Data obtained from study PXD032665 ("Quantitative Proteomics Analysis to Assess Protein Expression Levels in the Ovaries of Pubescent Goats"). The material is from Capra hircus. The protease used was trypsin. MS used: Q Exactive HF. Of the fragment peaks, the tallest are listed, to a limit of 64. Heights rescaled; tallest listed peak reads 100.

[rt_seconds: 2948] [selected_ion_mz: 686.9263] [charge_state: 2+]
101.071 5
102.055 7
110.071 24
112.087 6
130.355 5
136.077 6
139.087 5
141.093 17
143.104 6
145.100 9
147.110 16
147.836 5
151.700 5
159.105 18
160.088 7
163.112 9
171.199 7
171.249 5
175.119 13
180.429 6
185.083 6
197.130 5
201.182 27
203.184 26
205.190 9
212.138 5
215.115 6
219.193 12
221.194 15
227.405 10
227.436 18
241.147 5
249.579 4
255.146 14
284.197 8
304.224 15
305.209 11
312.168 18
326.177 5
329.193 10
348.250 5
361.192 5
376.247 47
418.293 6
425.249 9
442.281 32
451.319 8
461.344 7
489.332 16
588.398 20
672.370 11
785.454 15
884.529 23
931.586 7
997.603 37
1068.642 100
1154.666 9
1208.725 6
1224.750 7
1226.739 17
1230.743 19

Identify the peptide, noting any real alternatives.
[iTRAQ8plex]-ALVLTEIGPR
Confidence: high, 99%

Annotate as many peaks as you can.
102.055 imm. E, 112.087 imm. R-NH3, 175.119 y1, 255.146 y2-NH3, 312.168 y3-NH3, 329.193 y3, 348.250 a1, 376.247 b1, 425.249 y4-NH3, 442.281 y4, 461.344 a2, 489.332 b2, 588.398 b3, 672.370 y6, 785.454 y7, 884.529 y8, 931.586 b6, 997.603 y9

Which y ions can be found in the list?
y1, y3, y4, y6, y7, y8 and y9.